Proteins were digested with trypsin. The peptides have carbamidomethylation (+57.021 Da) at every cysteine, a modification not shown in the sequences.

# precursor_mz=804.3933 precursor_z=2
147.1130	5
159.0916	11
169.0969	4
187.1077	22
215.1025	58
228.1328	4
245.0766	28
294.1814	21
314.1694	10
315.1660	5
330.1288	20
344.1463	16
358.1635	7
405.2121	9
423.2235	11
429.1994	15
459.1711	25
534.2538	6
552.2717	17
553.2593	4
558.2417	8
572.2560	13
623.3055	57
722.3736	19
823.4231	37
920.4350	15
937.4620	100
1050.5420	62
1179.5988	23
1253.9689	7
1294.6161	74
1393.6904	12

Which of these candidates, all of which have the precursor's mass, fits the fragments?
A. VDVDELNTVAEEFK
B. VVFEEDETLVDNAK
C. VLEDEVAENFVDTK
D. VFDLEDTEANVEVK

The answer is A. Matches among the b and y ions: 16 for A, 1 for B, 1 for C and 1 for D.

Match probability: 99%
Annotation:
147.1130,y1
187.1077,a2
215.1025,b2
228.1328,int(LN)
245.0766,int(DE)
294.1814,y2
314.1694,b3
315.1660,int(NTV)
330.1288,int(DVD)
344.1463,int(VDE)
358.1635,int(DEL)
405.2121,y3-H2O
423.2235,y3
429.1994,b4
459.1711,int(DVDE)
534.2538,y4-H2O
552.2717,y4
558.2417,b5
623.3055,y5
722.3736,y6
823.4231,y7
920.4350,y8-NH3
937.4620,y8
1050.5420,y9
1179.5988,y10
1294.6161,y11
1393.6904,y12